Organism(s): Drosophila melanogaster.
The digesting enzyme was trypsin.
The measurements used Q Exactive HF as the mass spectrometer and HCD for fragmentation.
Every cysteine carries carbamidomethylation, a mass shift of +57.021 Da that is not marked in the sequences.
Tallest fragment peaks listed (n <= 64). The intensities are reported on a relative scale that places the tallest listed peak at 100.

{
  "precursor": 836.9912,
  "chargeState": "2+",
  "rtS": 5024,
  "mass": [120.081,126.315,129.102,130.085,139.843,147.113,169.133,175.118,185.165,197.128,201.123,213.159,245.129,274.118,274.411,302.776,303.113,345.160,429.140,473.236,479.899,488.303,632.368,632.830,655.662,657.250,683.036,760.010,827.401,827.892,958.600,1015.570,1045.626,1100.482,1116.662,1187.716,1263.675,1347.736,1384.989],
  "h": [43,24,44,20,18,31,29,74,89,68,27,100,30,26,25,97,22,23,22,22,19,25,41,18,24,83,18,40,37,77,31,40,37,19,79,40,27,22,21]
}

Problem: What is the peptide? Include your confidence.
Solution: IVLCAASPFLLDLLK
P(correct): 0.99

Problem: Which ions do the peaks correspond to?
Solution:
* 120.081 = Imm-F
* 129.102 = y1-H2O
* 130.085 = y1-NH3
* 147.113 = y1
* 185.165 = a2
* 213.159 = b2
* 303.113 = internal CAA
* 345.160 = internal LCA
* 488.303 = y4
* 958.600 = y8
* 1045.626 = y9
* 1116.662 = y10
* 1187.716 = y11
* 1347.736 = y12

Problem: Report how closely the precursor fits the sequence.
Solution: Expected m/z 836.9890; deviation +2.7 ppm.

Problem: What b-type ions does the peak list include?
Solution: b2.